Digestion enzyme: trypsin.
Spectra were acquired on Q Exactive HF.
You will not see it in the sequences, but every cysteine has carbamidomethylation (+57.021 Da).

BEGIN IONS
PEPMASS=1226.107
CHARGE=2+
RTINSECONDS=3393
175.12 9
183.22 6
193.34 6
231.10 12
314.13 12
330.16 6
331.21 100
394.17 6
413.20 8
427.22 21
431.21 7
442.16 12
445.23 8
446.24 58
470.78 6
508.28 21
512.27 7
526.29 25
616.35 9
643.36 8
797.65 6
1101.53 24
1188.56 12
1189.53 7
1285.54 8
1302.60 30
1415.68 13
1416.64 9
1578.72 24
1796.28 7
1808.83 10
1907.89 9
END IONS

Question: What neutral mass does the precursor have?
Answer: Take the m/z, subtract 1.00728, multiply what remains by 2, and you get 2450.199 Da.

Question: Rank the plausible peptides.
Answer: {"LTETVVTEYLNSGNANEAVN[+0.9840]GVR": "99%"}

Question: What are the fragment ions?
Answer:
- 175.12: y1
- 231.10: internal TE
- 331.21: y3
- 427.22: b4-H2O
- 431.21: internal TETV
- 445.23: b4
- 446.24: y4
- 526.29: b5-H2O
- 616.35: y6
- 643.36: b6
- 1101.53: y11
- 1188.56: y12
- 1302.60: y13
- 1415.68: y14
- 1808.83: y17
- 1907.89: y18